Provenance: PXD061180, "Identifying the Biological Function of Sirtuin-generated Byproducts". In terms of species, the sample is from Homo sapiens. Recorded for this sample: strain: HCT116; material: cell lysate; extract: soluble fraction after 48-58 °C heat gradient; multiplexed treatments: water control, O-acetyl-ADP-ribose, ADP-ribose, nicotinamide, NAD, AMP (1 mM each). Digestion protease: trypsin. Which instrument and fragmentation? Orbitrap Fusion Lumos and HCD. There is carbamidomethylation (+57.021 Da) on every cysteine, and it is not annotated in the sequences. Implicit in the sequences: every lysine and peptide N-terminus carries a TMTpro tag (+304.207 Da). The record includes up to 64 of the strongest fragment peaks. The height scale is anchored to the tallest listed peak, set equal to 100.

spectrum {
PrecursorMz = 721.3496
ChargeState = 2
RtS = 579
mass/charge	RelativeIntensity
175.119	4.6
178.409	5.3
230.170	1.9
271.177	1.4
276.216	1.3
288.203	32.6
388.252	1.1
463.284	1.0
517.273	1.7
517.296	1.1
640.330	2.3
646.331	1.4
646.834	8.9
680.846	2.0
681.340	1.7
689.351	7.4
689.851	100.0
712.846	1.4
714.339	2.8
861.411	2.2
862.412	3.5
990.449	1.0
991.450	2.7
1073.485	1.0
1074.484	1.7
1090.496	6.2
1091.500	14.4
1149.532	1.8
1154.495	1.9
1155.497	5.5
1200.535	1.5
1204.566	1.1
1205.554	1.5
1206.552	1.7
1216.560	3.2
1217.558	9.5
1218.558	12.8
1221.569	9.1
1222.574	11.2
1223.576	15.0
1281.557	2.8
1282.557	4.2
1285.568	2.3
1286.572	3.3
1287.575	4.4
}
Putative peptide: M(ox)EGGTENDLR (confidence 99%)
Modified residues: oxidation on M1 | Molecular formula: C51[13C]7H97N15[15N]2O23S | Calculated monoisotopic mass: 1440.6839 Da | Error: +0.5 ppm | Matched intensity: 20% | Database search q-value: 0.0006 | Protein: Serrate RNA effector molecule homolog (SRRT, Q9BXP5) | Protein's organism: Homo sapiens
Marked peaks:
175.119  y1
271.177  y2-NH3
288.203  y2
517.273  y4
517.296  b2-CH4SO
689.351  precursor-CH4SO^2+
861.411  y8
990.449  y9
1090.496  b8-CH4SO
1154.495  b8